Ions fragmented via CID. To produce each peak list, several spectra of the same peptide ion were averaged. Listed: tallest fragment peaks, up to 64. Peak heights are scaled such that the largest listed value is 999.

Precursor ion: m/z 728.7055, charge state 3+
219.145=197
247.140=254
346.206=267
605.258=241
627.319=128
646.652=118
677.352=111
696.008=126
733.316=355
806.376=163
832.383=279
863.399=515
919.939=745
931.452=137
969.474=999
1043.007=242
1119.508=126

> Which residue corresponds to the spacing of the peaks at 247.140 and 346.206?
The two peaks differ by 99.066; this matches valine (V), residue mass 99.068.

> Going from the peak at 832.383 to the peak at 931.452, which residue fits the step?
gap=99.069; residue=valine (V); residue mass=99.068

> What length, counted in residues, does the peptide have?
Number of residues: 18.

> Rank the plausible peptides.
VFVLNNQHLGMVVQWEDR
Match probability: 0.99

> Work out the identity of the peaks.
219.145: a2; 247.140: b2; 346.206: b3; 605.258: y4; 627.319: b11++; 646.652: y16+++; 733.316: y5; 806.376: y13++; 832.383: y6; 863.399: y14++; 919.939: y15++; 931.452: y7; 969.474: y16++; 1043.007: y17++; 1119.508: y9